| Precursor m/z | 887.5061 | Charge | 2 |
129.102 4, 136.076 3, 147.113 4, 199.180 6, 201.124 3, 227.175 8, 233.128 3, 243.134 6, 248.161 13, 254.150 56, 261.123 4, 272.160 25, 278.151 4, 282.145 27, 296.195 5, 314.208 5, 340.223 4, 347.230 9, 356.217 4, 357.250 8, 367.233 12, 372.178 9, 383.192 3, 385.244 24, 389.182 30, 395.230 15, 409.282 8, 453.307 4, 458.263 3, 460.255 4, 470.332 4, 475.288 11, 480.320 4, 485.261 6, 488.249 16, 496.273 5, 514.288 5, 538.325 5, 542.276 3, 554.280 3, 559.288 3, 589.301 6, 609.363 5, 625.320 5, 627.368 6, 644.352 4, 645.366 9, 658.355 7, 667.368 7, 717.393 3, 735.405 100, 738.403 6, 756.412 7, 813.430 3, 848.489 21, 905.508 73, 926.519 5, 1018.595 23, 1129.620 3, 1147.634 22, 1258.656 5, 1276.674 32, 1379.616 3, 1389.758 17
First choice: ASILLEELGLPYQVTK
Estimated probability: 99%
Calculated monoisotopic mass: 1772.9924 Da | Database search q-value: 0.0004 | Protein: Glutathione S-transferase GstA (BJF96_g10064, A0A2J8D5A3) | Location: 21-36
Explained peaks:
129.102 4 (y1-H2O+), 136.076 3 (imm Y), 147.113 4 (y1+), 199.180 6 (int(IL-CO)), 201.124 3 (int(SI)), 227.175 8 (int(IL)), 233.128 3 (int(PY-CO)), 243.134 6 (int(LE)), 248.161 13 (y2+), 254.150 56 (b3-H2O+), 261.123 4 (int(PY)), 272.160 25 (b3+), 278.151 4 (?), 282.145 27 (?), 296.195 5 (int(SIL-H2O)), 314.208 5 (int(SIL)), 340.223 4 (?), 347.230 9 (y3+), 356.217 4 (int(LLE)), 357.250 8 (a4+), 367.233 12 (b4-H2O+), 372.178 9 (int(LEE)), 383.192 3 (?), 385.244 24 (b4+), 389.182 30 (int(PYQ)), 395.230 15 (?), 409.282 8 (?), 453.307 4 (?), 458.263 3 (y4-NH3+), 460.255 4 (?), 470.332 4 (?), 475.288 11 (y4+), 480.320 4 (b5-H2O+), 485.261 6 (int(LLEE)), 488.249 16 (int(PYQV)), 496.273 5 (?), 514.288 5 (?), 538.325 5 (?), 542.276 3 (?), 554.280 3 (?), 559.288 3 (?), 589.301 6 (int(PYQVT)), 609.363 5 (b6-H2O+), 625.320 5 (?), 627.368 6 (b6+), 644.352 4 (?), 645.366 9 (?), 658.355 7 (?), 667.368 7 (?), 717.393 3 (y6-H2O+), 735.405 100 (y6+), 738.403 6 (b7-H2O+), 756.412 7 (b7+), 813.430 3 (?), 848.489 21 (y7+), 905.508 73 (y8+), 926.519 5 (b9+), 1018.595 23 (y9+), 1129.620 3 (y10-H2O+), 1147.634 22 (y10+), 1258.656 5 (y11-H2O+), 1276.674 32 (y11+), 1379.616 3 (?), 1389.758 17 (y12+)

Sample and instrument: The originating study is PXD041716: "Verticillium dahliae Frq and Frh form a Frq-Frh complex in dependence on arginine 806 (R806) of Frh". The biological material was derived from Verticillium dahliae JR2. Sample conditions: strain: JR2; material: mycelium; medium: simulated xylem medium; time: 2 days; extract: GFP pull-down eluate. The peptides result from digestion with trypsin. MS instrument: Q Exactive HF. Peaks come from MaxQuant's processed lists, in which most multiply charged fragments are given as 1+.